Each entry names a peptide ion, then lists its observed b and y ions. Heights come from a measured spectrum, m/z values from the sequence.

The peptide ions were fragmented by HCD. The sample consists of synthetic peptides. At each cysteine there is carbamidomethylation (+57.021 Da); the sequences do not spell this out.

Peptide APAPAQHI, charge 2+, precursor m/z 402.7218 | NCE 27
1. [132.10, 2] (y1+)
2. [169.10, 69] (b2+)
3. [240.13, 18] (b3+)
4. [269.16, 23] (y2+)
5. [283.16, 32] (y5++)
6. [318.68, 5] (y6++)
7. [337.17, 2] (b7++)
8. [367.20, 47] (y7++)
9. [397.22, 5] (y3+)
10. [468.26, 10] (y4+)
11. [536.28, 2] (b6+)
12. [565.31, 100] (y5+)
13. [636.35, 44] (y6+)
14. [673.34, 2] (b7+)
15. [733.40, 8] (y7+)

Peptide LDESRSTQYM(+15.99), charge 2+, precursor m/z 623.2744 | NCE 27
1. [166.05, 87] (y1+)
2. [229.12, 25] (b2+)
3. [329.12, 100] (y2+)
4. [358.16, 4] (b3+)
5. [457.18, 5] (y3+)
6. [459.22, 6] (b8++)
7. [509.22, 3] (y8++)
8. [540.75, 5] (b9++)
9. [558.22, 3] (y4+)
10. [566.73, 1] (y9++)
11. [601.29, 11] (b5+)
12. [645.25, 2] (y5+)
13. [688.33, 6] (b6+)
14. [789.37, 17] (b7+)
15. [801.36, 5] (y6+)
16. [888.39, 15] (y7+)
17. [917.43, 96] (b8+)
18. [1017.43, 26] (y8+)
19. [1080.50, 57] (b9+)
20. [1132.46, 21] (y9+)

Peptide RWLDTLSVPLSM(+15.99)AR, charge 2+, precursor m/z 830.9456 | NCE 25
1. [175.12, 11] (y1+)
2. [456.27, 6] (b3+)
3. [534.80, 2] (b9++)
4. [571.30, 100] (b4+)
5. [672.35, 3] (b5+)
6. [690.36, 6] (y6+)
7. [785.43, 16] (b6+)
8. [789.43, 3] (y7+)
9. [872.46, 3] (b7+)
10. [876.46, 3] (y8+)
11. [971.53, 17] (b8+)
12. [989.54, 3] (y9+)
13. [1090.59, 72] (y10+)
14. [1181.67, 5] (b10+)
15. [1205.62, 3] (y11+)
16. [1268.70, 3] (b11+)
17. [1486.77, 5] (b13+)
18. [1504.78, 8] (y13+)

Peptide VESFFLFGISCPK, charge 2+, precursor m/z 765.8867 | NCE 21
1. [147.11, 2] (y1+)
2. [229.12, 43] (b2+)
3. [244.17, 24] (y2+)
4. [316.15, 19] (b3+)
5. [404.20, 58] (y3+)
6. [463.22, 11] (b4+)
7. [491.23, 41] (y4+)
8. [534.78, 4] (y9++)
9. [604.31, 15] (y5+)
10. [608.32, 4] (y10++)
11. [610.29, 17] (b5+)
12. [651.83, 7] (y11++)
13. [661.33, 82] (y6+)
14. [716.35, 4] (y12++)
15. [723.37, 26] (b6+)
16. [808.40, 100] (y7+)
17. [870.44, 16] (b7+)
18. [921.49, 64] (y8+)
19. [927.46, 7] (b8+)
20. [1040.55, 12] (b9+)
21. [1068.55, 62] (y9+)
22. [1127.58, 19] (b10+)
23. [1215.62, 17] (y10+)
24. [1287.61, 6] (b11+)
25. [1302.66, 58] (y11+)
26. [1431.70, 4] (y12+)

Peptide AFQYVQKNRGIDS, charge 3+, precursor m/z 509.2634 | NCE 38
1. [106.05, 48] (y1+)
2. [219.11, 60] (b2+)
3. [221.08, 33] (y2+)
4. [347.17, 21] (b3+)
5. [395.21, 13] (y7++)
6. [459.24, 19] (y8++)
7. [508.78, 25] (y9++)
8. [547.28, 26] (y5+)
9. [590.31, 39] (y10++)
10. [654.34, 11] (y11++)
11. [661.33, 78] (y6+)
12. [710.87, 5] (b12++)
13. [727.87, 6] (y12++)
14. [789.42, 89] (y7+)
15. [917.48, 100] (y8+)
16. [1016.55, 63] (y9+)
17. [1179.61, 23] (y10+)

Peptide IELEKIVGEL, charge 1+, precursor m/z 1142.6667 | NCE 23
1. [243.13, 3] (b2+)
2. [356.22, 2] (b3+)
3. [485.26, 12] (b4+)
4. [613.36, 18] (b5+)
5. [658.41, 9] (y6+)
6. [726.44, 67] (b6+)
7. [787.46, 5] (y7+)
8. [825.51, 100] (b7+)
9. [882.53, 24] (b8+)
10. [900.54, 9] (y8+)
11. [1011.57, 83] (b9+)
12. [1029.58, 2] (y9+)

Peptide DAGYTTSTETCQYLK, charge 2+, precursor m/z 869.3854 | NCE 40
1. [147.11, 33] (y1+)
2. [187.07, 99] (b2+)
3. [244.09, 100] (b3+)
4. [260.20, 27] (y2+)
5. [407.16, 8] (b4+)
6. [423.26, 30] (y3+)
7. [508.20, 8] (b5+)
8. [551.32, 15] (y4+)
9. [711.35, 20] (y5+)
10. [812.40, 25] (y6+)
11. [941.44, 12] (y7+)
12. [1042.49, 11] (y8+)
13. [1129.52, 15] (y9+)
14. [1230.57, 7] (y10+)
15. [1331.61, 6] (y11+)

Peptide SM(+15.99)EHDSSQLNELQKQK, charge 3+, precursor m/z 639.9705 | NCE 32
1. [147.11, 29] (y1+)
2. [235.07, 23] (b2+)
3. [275.17, 26] (y2+)
4. [322.71, 9] (y5++)
5. [352.12, 6] (b6++)
6. [364.12, 11] (b3+)
7. [387.23, 9] (y6++)
8. [395.64, 11] (b7++)
9. [403.27, 37] (y3+)
10. [444.25, 29] (y7++)
11. [459.67, 34] (b8++)
12. [500.79, 20] (y8++)
13. [501.18, 11] (b4+)
14. [516.21, 11] (b9++)
15. [531.32, 37] (y4+)
16. [573.23, 14] (b10++)
17. [608.34, 3] (y10++)
18. [616.20, 17] (b5+)
19. [637.75, 23] (b11++)
20. [644.41, 60] (y5+)
21. [651.85, 11] (y11++)
22. [703.24, 17] (b6+)
23. [709.37, 31] (y12++)
24. [773.45, 49] (y6+)
25. [777.90, 51] (y13++)
26. [790.27, 29] (b7+)
27. [822.37, 3] (b14++)
28. [842.42, 40] (y14++)
29. [886.40, 11] (b15++)
30. [887.49, 91] (y7+)
31. [918.33, 100] (b8+)
32. [1000.58, 26] (y8+)
33. [1031.41, 23] (b9+)
34. [1145.45, 9] (b10+)
35. [1274.50, 9] (b11+)
36. [1302.70, 3] (y11+)
37. [1387.58, 3] (b12+)